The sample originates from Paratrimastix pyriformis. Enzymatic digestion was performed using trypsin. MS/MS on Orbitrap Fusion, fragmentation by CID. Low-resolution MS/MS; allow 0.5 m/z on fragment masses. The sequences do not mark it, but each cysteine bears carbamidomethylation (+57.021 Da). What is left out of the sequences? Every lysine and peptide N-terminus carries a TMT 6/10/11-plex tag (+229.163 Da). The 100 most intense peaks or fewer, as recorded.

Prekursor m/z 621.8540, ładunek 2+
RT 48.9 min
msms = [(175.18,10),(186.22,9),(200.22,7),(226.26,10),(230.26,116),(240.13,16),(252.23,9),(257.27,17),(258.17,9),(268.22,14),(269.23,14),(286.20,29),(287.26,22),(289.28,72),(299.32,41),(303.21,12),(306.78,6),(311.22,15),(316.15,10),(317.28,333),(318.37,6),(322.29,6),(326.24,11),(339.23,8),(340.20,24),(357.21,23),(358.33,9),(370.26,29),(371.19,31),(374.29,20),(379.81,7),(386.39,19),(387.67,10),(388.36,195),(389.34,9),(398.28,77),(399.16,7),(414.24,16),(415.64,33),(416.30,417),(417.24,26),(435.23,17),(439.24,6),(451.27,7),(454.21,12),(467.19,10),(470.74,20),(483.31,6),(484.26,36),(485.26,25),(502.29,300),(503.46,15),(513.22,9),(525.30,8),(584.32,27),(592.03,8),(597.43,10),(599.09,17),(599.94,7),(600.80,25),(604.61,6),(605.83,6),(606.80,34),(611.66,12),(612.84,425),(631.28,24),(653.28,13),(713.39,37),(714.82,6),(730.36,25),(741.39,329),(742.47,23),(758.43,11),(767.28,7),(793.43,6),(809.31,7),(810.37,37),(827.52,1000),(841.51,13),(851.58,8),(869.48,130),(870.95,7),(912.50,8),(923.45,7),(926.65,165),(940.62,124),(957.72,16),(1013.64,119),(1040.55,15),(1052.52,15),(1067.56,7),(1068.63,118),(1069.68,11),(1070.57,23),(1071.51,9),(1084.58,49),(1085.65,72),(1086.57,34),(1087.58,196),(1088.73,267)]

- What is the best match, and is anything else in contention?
  SVPVEQAQR
How sure: near certain

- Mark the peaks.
  827.52 → y(7)
612.84 → parent-H2O^2
416.30 → b(2)
317.28 → b(1)
741.39 → b(5)
502.29 → y(4)
388.36 → a(2)
926.65 → y(8)
869.48 → b(6)
940.62 → b(7)
1068.63 → b(8)
398.28 → b(2)-H2O
289.28 → a(1)
810.37 → y(7)-NH3
713.39 → y(6)-NH3
484.26 → y(4)-H2O
286.20 → y(2)-NH3
417.24 → b(2)+i
730.36 → y(6)
631.28 → y(5)
742.47 → b(5)+i
357.21 → y(3)-NH3
503.46 → y(4)+i
1069.68 → b(8)+i
399.16 → b(2)-H2O+i

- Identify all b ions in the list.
  b1, b2, b5, b6, b7 and b8.

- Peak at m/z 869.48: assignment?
  At m/z 869.48: b(6), corresponding to the first 6 residues (SVPVEQ), charge 1+.